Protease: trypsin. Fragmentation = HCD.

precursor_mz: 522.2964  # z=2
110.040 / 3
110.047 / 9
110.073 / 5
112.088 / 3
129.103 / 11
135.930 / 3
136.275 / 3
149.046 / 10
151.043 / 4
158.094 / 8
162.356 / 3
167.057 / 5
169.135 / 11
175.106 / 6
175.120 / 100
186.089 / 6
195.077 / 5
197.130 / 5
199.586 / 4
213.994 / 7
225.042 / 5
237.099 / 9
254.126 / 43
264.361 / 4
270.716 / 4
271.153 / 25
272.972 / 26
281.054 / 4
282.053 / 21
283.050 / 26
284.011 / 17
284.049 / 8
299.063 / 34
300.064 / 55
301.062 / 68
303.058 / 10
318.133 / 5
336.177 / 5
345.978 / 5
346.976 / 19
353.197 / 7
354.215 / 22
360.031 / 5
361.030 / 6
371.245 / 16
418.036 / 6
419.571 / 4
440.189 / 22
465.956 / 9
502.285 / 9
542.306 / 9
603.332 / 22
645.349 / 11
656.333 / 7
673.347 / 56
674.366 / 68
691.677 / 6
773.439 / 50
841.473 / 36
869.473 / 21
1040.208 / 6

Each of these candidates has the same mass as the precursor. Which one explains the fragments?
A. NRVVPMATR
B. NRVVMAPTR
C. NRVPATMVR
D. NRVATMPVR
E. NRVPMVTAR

D. Looking at matched b and y ions, we get 5 for A, 5 for B, 5 for C, 10 for D and 5 for E.

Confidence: near certain
Matched peaks: {"imm R-NH3": 112.088, "y1-NH3+": 158.094, "int PV-CO": 169.135, "y1+": 175.120, "int PV": 197.130, "b2-NH3+": 254.126, "b2+": 271.153, "b3-NH3+": 353.197, "y3-NH3+": 354.215, "y3+": 371.245, "y4+": 502.285, "b5+": 542.306, "y5+": 603.332, "b6+": 673.347, "y6+": 674.366, "y7+": 773.439, "a8+": 841.473, "b8+": 869.473}